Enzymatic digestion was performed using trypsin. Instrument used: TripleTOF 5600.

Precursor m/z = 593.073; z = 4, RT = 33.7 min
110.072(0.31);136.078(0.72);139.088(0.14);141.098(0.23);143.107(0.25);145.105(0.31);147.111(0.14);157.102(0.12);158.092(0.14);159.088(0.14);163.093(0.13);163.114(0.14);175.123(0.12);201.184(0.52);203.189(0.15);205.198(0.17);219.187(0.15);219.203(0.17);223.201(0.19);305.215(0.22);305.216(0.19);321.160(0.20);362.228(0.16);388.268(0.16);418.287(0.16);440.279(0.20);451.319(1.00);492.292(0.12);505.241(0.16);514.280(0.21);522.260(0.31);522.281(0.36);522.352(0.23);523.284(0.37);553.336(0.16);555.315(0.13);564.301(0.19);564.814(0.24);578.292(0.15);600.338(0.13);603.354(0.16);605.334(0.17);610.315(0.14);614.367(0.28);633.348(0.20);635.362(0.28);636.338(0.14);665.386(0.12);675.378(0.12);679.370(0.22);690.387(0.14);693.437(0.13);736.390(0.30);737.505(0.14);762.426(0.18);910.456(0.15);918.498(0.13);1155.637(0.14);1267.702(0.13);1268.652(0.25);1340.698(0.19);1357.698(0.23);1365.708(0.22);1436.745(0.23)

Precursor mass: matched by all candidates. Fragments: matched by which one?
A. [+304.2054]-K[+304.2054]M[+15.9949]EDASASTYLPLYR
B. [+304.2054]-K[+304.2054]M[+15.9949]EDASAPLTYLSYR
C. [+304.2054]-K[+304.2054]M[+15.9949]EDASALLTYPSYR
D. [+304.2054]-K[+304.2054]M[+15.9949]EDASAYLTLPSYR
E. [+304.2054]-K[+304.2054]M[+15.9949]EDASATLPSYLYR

Answer: D, [+304.2054]-K[+304.2054]M[+15.9949]EDASAYLTLPSYR. How many b and y ions match? 5 for A, 5 for B, 6 for C, 8 for D and 5 for E.

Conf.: 98%
Assignments:
136.078: imm. Y
522.260: y4
736.390: y6
635.362: y5
1268.652: b6-H2O
564.814: b4++
1357.698: b7
679.370: b7++
321.160: y2-NH3
1340.698: b7-NH3
505.241: y4-NH3
737.505: b1
158.092: y1-NH3
600.338: b5++